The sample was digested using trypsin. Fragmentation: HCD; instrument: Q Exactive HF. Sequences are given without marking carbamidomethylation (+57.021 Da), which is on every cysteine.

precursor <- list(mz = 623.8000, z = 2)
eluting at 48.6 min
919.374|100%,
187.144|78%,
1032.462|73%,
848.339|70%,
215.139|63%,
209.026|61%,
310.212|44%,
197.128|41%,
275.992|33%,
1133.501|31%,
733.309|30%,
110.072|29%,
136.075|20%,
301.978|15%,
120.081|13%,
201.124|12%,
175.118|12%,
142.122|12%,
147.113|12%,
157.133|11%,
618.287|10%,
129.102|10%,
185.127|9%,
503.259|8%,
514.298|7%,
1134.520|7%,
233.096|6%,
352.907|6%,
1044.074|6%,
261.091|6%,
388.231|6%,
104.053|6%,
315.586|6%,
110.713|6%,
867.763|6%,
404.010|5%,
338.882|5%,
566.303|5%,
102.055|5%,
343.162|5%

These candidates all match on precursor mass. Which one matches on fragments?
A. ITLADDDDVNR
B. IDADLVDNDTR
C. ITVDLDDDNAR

ITLADDDDVNR, listed as A. The matched b and y ions number 10 for A, 2 for B and 4 for C.

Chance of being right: 99%
Assignments: 157.133 = internal LA-CO; 175.118 = y1; 185.127 = internal LA; 187.144 = a2; 197.128 = b2-H2O; 215.139 = b2; 310.212 = b3-H2O; 388.231 = y3; 503.259 = y4; 618.287 = y5; 733.309 = y6; 848.339 = y7; 919.374 = y8; 1032.462 = y9; 1133.501 = y10